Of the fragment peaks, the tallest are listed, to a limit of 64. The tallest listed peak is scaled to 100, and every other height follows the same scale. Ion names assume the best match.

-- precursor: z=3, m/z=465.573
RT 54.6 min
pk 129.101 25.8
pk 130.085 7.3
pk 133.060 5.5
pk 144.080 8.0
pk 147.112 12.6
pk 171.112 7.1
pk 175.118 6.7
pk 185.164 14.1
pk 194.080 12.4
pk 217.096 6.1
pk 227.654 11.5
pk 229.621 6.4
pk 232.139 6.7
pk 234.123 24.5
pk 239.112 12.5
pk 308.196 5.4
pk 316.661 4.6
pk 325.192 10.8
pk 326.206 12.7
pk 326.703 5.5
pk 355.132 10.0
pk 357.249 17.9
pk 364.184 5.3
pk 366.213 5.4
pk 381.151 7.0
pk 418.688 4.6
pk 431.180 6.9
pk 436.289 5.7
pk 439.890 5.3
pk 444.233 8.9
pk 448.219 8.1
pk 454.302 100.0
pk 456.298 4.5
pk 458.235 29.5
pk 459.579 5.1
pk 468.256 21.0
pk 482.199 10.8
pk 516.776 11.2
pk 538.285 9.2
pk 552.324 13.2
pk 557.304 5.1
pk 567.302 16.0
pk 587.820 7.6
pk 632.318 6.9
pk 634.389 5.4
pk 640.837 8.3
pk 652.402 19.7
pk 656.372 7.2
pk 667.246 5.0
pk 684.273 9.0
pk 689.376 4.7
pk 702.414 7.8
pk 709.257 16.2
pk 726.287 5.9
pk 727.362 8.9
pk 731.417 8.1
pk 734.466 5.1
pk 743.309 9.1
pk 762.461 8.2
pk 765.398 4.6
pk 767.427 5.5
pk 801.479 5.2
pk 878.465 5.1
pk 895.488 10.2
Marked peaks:
147.112: y_1
357.249: y_3
454.302: y_4
227.654: y_4^2
652.402: y_6
326.703: y_6^2
767.427: y_7
895.488: y_8
516.776: y_9^2
567.302: y_10^2
640.837: y_11^2
743.309: b_6
129.101: y_1-H2O
130.085: y_1-NH3
436.289: y_4-H2O
634.389: y_6-H2O
878.465: y_8-NH3
632.318: y_11-NH3^2
726.287: b_6-NH3
234.123: a_2
239.112: int TH
308.196: int PPL
381.151: int HQD
482.199: int THQD
Best match: NFTHQDPTPPLK, 0.99
Modifications: none
Calculated monoisotopic mass: 1393.6990 Da
Explained intensity: 51%
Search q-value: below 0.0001
Neutral mass: 1393.697 Da
Stretches of unproven order: P7-T8, P10-L11

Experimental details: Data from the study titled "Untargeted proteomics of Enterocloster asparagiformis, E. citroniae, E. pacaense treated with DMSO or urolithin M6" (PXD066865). The sample: material: cell lysate; treatment: vehicle (DMSO); time: 4 h. Protease used: trypsin. Instrument used: Orbitrap Fusion.